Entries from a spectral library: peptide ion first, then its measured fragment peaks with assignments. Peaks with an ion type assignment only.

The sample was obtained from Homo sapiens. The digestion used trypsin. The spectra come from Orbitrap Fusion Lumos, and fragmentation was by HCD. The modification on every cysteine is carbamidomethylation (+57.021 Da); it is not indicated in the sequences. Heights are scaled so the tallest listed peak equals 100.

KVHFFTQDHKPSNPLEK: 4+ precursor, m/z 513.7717
110.071, 31% "H immonium"
120.081, 61% "F immonium"
129.102, 60% "y1-H2O"
130.086, 13% "y1-NH3"
147.113, 31% "y1"
243.650, 25% "y4²⁺"
258.145, 20% "y2-H2O"
276.155, 17% "y2"
330.188, 16% "b5²⁺"
348.203, 14% "b3-NH3"
365.230, 27% "b3"
392.714, 21% "y7²⁺"
486.293, 51% "y4"
502.254, 12% "b8²⁺"
509.518, 26% "precursor-NH3⁴⁺"
525.291, 30% "y9²⁺"
582.804, 17% "y10²⁺"
608.973, 14% "y15³⁺"
638.321, 15% "y11-NH3²⁺"
697.357, 29% "y12²⁺"
697.858, 33% "y12²⁺ isotope"
784.419, 100% "y7"
Probability: 99%

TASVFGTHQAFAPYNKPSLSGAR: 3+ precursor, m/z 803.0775
145.097, 12% "a2"
173.092, 13% "b2"
175.119, 5% "y1"
242.114, 13% "b3-H2O"
243.146, 8% "y5-H2O²⁺"
260.125, 14% "b3"
313.188, 6% "internal-KPS"
341.182, 12% "b4-H2O"
375.167, 7% "internal-PYN"
390.210, 4% "y4"
408.241, 5% "y8²⁺"
503.262, 8% "internal-PYNK"
590.327, 6% "y6"
595.321, 25% "y11²⁺"
630.839, 6% "y12²⁺"
687.380, 100% "y7"
745.717, 11% "y21³⁺"
797.073, 6% "precursor-H2O³⁺"
815.476, 10% "y8"
872.452, 8% "y16²⁺"
929.520, 9% "y9"
951.486, 20% "y18²⁺"
1000.487, 7% "b10"
1025.022, 30% "y19²⁺"
1074.552, 5% "y20²⁺"
1092.581, 6% "y10"
1118.072, 12% "y21²⁺"
1118.571, 19% "y21²⁺ isotope"
1147.556, 13% "b11"
1189.636, 28% "y11"
1218.593, 35% "b12"
1260.669, 9% "y12"
1407.742, 4% "y13"
Probability: 99%

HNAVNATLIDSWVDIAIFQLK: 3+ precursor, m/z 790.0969
110.071, 15% "H immonium"
120.081, 44% "F immonium"
129.102, 35% "y1-H2O"
147.113, 9% "y1"
159.092, 100% "W immonium"
187.144, 12% "internal-TL-CO"
197.128, 11% "internal-TL-H2O"
201.123, 10% "internal-ID-CO"
215.139, 11% "internal-TL"
229.118, 9% "internal-ID"
260.197, 9% "y2"
276.134, 14% "internal-FQ"
300.155, 9% "internal-DIA"
345.669, 25% "b7-H2O²⁺"
371.229, 10% "y3-NH3"
388.255, 12% "y3"
389.218, 9% "internal-IFQ"
402.211, 28% "b8-H2O²⁺"
411.217, 9% "b8²⁺"
422.215, 15% "b4"
467.758, 12% "b9²⁺"
535.323, 53% "y4"
536.255, 12% "b5"
568.788, 9% "b11²⁺"
607.294, 15% "b6"
648.407, 32% "y5"
652.821, 13% "b12-H2O²⁺"
653.327, 14% "b12-H2O²⁺ isotope"
690.331, 33% "b7-H2O"
708.342, 35% "b7"
719.445, 46% "y6"
803.415, 19% "b8-H2O"
804.405, 12% "b8-NH3"
821.426, 71% "b8"
832.528, 23% "y7"
934.508, 34% "b9"
947.555, 81% "y8"
1046.622, 62% "y9"
1049.535, 23% "b10"
1118.555, 43% "b11-H2O"
1136.567, 42% "b11"
1232.702, 15% "y10"
1319.733, 13% "y11"
1434.758, 19% "y12"
1536.738, 10% "b14"
Probability: 99%

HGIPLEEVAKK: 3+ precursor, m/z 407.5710
110.071, 64% "H immonium"
129.102, 53% "y1-H2O"
130.086, 6% "y1-NH3"
147.112, 13% "y1"
195.087, 30% "b2"
200.139, 23% "internal-AK"
203.115, 6% "b4²⁺"
259.092, 6% "internal-EE"
275.207, 15% "y2"
278.676, 11% "y5-H2O²⁺"
290.161, 12% "b3-H2O"
308.171, 100% "b3"
343.198, 7% "y6-H2O²⁺"
346.244, 18% "y3"
405.224, 32% "b4"
445.313, 19% "y4"
490.314, 7% "a5"
518.308, 39% "b5"
556.346, 11% "y5-H2O"
574.356, 25% "y5"
647.350, 10% "b6"
685.387, 13% "y6-H2O"
703.398, 20% "y6"
776.393, 8% "b7"
Probability: 99%

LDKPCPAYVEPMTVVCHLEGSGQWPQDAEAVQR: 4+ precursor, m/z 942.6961
136.075, 4% "Y immonium"
159.091, 48% "W immonium"
175.119, 6% "y1"
226.118, 10% "internal-PQ"
258.090, 4% "internal-PC"
303.177, 5% "y2"
341.145, 9% "internal-PQD"
402.246, 5% "y3"
473.283, 11% "y4"
498.741, 8% "y9-NH3²⁺"
507.254, 67% "y9²⁺"
600.293, 12% "y10²⁺"
602.325, 9% "y5"
614.295, 4% "b5"
673.362, 16% "y6"
688.314, 3% "internal-PCPAYV"
782.385, 4% "b7"
788.389, 28% "y7"
899.425, 4% "y8-NH3"
916.447, 16% "y8"
919.095, 3% "b24³⁺"
945.448, 10% "b8"
1013.499, 100% "y9"
1044.516, 7% "b9"
1120.531, 8% "b19²⁺"
1173.558, 15% "b10"
1199.578, 7% "y10"
1212.562, 3% "b22-NH3²⁺"
1276.093, 3% "b23-H2O²⁺"
1276.591, 6% "b23-NH3²⁺"
1285.095, 28% "b23²⁺"
1285.596, 57% "b23²⁺ isotope"
1298.104, 6% "y23²⁺"
1369.627, 3% "b24-NH3²⁺"
1378.135, 10% "b24²⁺"
1378.634, 26% "b24²⁺ isotope"
Probability: 99%